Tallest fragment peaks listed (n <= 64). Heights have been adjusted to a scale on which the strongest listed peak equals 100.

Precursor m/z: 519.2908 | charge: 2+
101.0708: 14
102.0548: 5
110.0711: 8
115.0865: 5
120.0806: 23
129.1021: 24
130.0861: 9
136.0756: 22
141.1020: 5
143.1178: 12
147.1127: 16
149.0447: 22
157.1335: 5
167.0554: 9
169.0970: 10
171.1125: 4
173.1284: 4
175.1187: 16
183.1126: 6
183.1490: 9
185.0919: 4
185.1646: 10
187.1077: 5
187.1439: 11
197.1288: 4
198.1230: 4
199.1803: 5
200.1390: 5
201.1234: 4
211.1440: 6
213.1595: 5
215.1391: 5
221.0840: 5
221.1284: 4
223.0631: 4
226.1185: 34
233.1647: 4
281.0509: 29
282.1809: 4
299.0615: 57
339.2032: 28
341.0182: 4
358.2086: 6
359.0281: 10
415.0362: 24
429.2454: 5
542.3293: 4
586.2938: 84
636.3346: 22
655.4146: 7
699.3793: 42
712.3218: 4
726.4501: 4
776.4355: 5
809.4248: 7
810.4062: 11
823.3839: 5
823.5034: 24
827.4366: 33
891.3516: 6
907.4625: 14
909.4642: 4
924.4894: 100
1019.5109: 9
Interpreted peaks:
ion	m/z
Q immonium	101.0708
E immonium	102.0548
y1	175.1187
a2	183.1490
b2	211.1440
b3	339.2032
y5	586.2938
y6	699.3793
y7-18	809.4248
y7-17	810.4062
y7	827.4366
y8-17	907.4625
y8	924.4894
Match: IPQLPENAR (0.99)
PTMs: none
Calculated monoisotopic mass: 1036.5665 Da
Mass error: +0.5 ppm
Share of listed intensity explained: 41%
Backbone bonds with an ion: 5 of 8
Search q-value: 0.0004
Residues the ladder does not order: P5-A8

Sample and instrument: The sample was prepared from Nicotiana benthamiana. Sample conditions: material: leaf nuclear fractions and isolated Cajal bodies; extract: fluorescence-activated sorted nuclei and particles, crosslink reversed; method: label-free, Orbitrap Exploris 480, top20 HCD; pooled peak list. The peptides result from digestion with trypsin. Fragments with a clear isotope pattern were recalculated as singly charged ions.